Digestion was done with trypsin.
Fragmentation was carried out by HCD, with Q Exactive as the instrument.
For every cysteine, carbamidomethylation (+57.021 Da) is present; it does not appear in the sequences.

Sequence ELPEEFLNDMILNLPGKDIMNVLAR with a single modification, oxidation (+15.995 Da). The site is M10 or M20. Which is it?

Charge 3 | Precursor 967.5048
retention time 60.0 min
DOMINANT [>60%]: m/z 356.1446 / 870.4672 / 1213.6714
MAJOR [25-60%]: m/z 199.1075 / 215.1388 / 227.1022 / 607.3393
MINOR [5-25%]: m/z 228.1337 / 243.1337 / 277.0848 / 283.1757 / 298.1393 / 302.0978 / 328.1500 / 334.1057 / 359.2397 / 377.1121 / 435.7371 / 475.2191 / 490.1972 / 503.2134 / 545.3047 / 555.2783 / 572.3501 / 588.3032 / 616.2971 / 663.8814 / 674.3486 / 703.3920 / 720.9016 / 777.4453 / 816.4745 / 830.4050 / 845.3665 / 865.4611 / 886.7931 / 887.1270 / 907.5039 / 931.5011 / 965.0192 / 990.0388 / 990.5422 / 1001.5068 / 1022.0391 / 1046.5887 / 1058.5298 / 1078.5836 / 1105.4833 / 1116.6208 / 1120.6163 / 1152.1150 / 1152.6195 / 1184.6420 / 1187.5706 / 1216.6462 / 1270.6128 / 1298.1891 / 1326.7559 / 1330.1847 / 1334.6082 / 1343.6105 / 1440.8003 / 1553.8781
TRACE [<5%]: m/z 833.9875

The residue carrying it is M10: ELPEEFLNDM(+15.99)ILNLPGKDIMNVLAR. y(11)^2 at 607.3393, y(7) at 816.4745 and y(11) at 1213.6714 can be explained by M10 but not by M20.

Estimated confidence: 99%
Identified fragments: internal PE-28 at 199.1075, a(2) at 215.1388, internal PE at 227.1022, internal LN at 228.1337, b(2) at 243.1337, internal PGK at 283.1757, internal PEE at 356.1446, y(3) at 359.2397, internal NDM(+15.99) at 377.1121, internal LNDM(+15.99) at 490.1972, internal PEEF at 503.2134, y(5) at 572.3501, y(11)^2 at 607.3393, internal PEEFL at 616.2971, y(12)^2 at 663.8814, y(6) at 703.3920, y(13)^2 at 720.9016, y(14)^2 at 777.4453, y(7) at 816.4745, y(15)^2 at 833.9875, y(23)^3 at 886.7931, y(23)^3 iso1 at 887.1270, y(16)^2 at 907.5039, y(8) at 931.5011, y(17)^2 at 965.0192, y(18)-64^2 at 990.0388, y(18)-64^2 iso1 at 990.5422, y(18)^2 at 1022.0391, y(19)-64^2 at 1046.5887, y(19)^2 at 1078.5836, y(10) at 1116.6208, y(20)^2 at 1152.1150, y(20)^2 iso1 at 1152.6195, y(21)-64^2 at 1184.6420, y(11) at 1213.6714, y(21)^2 at 1216.6462, y(12) at 1326.7559, y(13) at 1440.8003, y(14) at 1553.8781
Likely co-fragmented peptide: GISPAEISEMEQALIM(+15.99)EGMPVEEIQR [z=3] - y(4) at 545.3047, b(6) at 555.2783, y(5) at 674.3486, y(7) at 870.4672, y(8) at 1001.5068, y(9) at 1058.5298, y(10) at 1187.5706, y(11) at 1334.6082, b(13) at 1343.6105